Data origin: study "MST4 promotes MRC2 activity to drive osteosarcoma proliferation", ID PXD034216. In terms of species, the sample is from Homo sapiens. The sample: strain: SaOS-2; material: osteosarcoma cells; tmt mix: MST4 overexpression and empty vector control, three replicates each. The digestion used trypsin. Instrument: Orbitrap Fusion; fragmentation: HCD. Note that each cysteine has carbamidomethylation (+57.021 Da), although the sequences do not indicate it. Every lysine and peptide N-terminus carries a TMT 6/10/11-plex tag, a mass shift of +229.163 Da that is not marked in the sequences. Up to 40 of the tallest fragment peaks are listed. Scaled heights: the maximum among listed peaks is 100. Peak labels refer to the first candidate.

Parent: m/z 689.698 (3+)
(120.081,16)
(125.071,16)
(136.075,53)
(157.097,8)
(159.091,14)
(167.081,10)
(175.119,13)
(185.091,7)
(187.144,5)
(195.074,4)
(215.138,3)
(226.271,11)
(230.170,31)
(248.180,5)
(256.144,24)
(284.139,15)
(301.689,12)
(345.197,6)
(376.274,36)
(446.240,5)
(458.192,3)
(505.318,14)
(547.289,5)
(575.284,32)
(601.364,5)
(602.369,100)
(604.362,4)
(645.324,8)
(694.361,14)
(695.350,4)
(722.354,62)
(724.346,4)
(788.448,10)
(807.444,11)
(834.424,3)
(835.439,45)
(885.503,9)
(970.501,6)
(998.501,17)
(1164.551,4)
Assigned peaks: y(1) = 376.274; y(2) = 505.318; y(3) = 602.369; y(3)++ = 301.689; y(4) = 788.448; y(5) = 885.503; b(1) = 345.197; b(2) = 446.240; b(3) = 575.284; b(4) = 722.354; b(5) = 835.439; b(6) = 998.501; a(3) = 547.289; a(4) = 694.361; a(5) = 807.444; a(6) = 970.501; int PS-CO = 157.097; int PS-H2O = 167.081; int PS = 185.091; int PW-CO = 256.144; int PW = 284.139; immonium F = 120.081; immonium Y = 136.075; immonium W = 159.091; intact tag = 230.170
Proposed peptide: DTEFIYPSPWPEK
Match confidence: high
Modifications: only the fixed ones; Chemical formula: C93[13C]8H145N17[15N]2O27; Matched intensity: 86%; Bond coverage: 11 of 12; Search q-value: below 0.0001; Taxon: Homo sapiens; Precursor neutral mass: 2066.072 Da; Stretches of unproven order: P7-S8